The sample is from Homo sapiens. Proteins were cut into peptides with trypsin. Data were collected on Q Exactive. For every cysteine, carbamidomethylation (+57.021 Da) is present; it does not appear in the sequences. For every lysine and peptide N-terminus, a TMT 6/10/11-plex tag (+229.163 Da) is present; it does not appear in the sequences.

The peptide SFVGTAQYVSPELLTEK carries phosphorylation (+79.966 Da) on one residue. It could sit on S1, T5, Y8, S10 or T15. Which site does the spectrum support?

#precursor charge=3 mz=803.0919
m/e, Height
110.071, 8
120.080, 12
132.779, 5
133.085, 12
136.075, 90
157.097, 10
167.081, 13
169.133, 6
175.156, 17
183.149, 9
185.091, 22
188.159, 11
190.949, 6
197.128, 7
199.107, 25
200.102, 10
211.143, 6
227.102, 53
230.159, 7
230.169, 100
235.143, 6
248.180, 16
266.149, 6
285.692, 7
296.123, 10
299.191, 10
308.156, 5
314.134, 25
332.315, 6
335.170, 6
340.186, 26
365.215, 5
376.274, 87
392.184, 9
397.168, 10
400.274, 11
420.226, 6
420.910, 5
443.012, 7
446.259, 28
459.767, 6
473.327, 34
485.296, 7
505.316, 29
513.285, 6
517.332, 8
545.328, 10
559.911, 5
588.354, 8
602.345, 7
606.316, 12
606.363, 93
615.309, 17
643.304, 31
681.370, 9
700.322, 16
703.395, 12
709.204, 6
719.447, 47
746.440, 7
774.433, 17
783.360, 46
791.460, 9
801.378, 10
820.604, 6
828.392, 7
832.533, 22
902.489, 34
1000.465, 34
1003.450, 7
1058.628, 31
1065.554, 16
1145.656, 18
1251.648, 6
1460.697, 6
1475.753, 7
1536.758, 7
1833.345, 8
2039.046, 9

The evidence from b1 at 397.168, b3 at 643.304 and b4 at 700.322 fits S1 and not T5. For b3 at 643.304, b4 at 700.322 and b7 at 1000.465, S1 gives a match and placement on Y8 gives none. b3 at 643.304, b7 at 1000.465 and y8 at 1145.656: consistent with S1, not with S10. The site of modification is S1; the peptide is S(ph)FVGTAQYVSPELLTEK.

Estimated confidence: 0.99
What each peak is: {"120.08": "imm F", "136.08": "imm Y", "157.10": "int. VG", "167.08": "int. SP-H2O", "185.09": "int. SP", "199.11": "int. PE-CO", "200.10": "int. AQ", "227.10": "int. PE", "230.17": "tag ion", "296.12": "int. SPE-H2O", "314.13": "int. SPE", "340.19": "int. PEL", "376.27": "y1", "397.17": "b1", "446.26": "b2-H3PO4", "505.32": "y2", "545.33": "b3-H3PO4", "588.35": "y3-H2O", "602.35": "b4-H3PO4", "606.36": "y3", "615.31": "a3", "643.30": "b3", "700.32": "b4", "703.40": "b5-H3PO4", "719.45": "y4", "774.43": "b6-H3PO4", "783.36": "b5-H2O", "801.38": "b5", "832.53": "y5", "902.49": "b7-H3PO4", "1000.47": "b7", "1058.63": "y7", "1065.55": "b8-H3PO4", "1145.66": "y8", "1251.65": "b10-H3PO4"}